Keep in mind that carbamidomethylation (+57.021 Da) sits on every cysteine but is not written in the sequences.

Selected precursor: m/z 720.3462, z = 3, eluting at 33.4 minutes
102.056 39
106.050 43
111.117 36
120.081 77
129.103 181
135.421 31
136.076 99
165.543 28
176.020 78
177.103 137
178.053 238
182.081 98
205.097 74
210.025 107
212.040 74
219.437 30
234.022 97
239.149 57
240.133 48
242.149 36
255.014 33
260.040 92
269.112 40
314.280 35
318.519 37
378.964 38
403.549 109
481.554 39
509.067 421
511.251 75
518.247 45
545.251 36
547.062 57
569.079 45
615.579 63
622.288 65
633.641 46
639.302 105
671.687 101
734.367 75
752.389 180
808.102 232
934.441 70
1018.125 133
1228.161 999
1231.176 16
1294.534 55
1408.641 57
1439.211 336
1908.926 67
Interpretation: GFSAKEAQDTSDGIIQKNSY, high, 90%
Theoretical neutral mass: 2158.0178 Da
Error: -0.5 ppm
Explained intensity: 22%
Bonds covered: 9 of 19
Neutral mass: 2158.017 Da
Order taken from the database: G1-F2, S3-D9, S11-G13, K17-N18
Identified fragments: {"y1": 182.081, "y2": 269.112, "y4": 511.251, "y5": 639.302, "y6": 752.389, "b2": 205.097, "b9": 934.441, "b10²⁺": 518.247, "b13": 1294.534, "y5-NH3": 622.288, "a2": 177.103, "imm E": 102.056, "imm F": 120.081, "imm Y": 136.076}

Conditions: Species: Homo sapiens. Sample details: material: serum. The peptides went into the measurement without being digested by a protease. The instrument in this experiment was Q Exactive.